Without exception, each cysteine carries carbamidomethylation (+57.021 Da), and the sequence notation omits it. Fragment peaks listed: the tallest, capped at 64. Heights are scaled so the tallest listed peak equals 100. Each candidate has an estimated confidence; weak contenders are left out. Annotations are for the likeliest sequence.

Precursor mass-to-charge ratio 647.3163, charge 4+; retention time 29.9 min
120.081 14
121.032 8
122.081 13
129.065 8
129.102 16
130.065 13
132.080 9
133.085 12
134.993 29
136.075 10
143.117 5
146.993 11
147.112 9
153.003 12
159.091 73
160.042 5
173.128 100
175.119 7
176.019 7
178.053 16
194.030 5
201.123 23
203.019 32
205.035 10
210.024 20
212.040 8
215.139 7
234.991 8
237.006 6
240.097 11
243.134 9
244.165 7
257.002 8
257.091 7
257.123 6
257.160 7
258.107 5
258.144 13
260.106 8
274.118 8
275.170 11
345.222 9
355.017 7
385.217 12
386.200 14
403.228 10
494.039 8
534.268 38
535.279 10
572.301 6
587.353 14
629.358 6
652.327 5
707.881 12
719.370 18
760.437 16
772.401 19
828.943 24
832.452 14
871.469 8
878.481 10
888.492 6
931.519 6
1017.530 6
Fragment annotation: 173.128 is a2 | 159.091 is immonium W | 534.268 is y4 | 201.123 is b2 | 129.102 is y1-H2O | 760.437 is y6 | 386.200 is y3-NH3 | 258.144 is y2-NH3 | 385.217 is y3-H2O | 275.170 is y2 | 403.228 is y3 | 147.112 is y1 | 871.469 is y7-NH3 | 257.160 is y2-H2O | 888.492 is y7 | 1017.530 is y8
Best hit: SIWSSSMMHPGPSALEQLLMQQK
ID confidence: 90%
PTMs: none; Intensity explained: 42%; Cleavages seen: 8 of 22; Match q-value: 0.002; From protein: Nonsense-mediated mRNA decay factor SMG7 (Smg7, Q5RJH6); Position in protein: 1102-1124; Species: Mus musculus; Order taken from the database: S1-I2, W3-L15

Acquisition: Source organism: Mus musculus. Sample conditions: material: testis lysate; treatment: immunoprecipitation with anti-SMG7. The digest was prepared with trypsin. Instrument: LTQ Orbitrap Elite, HCD.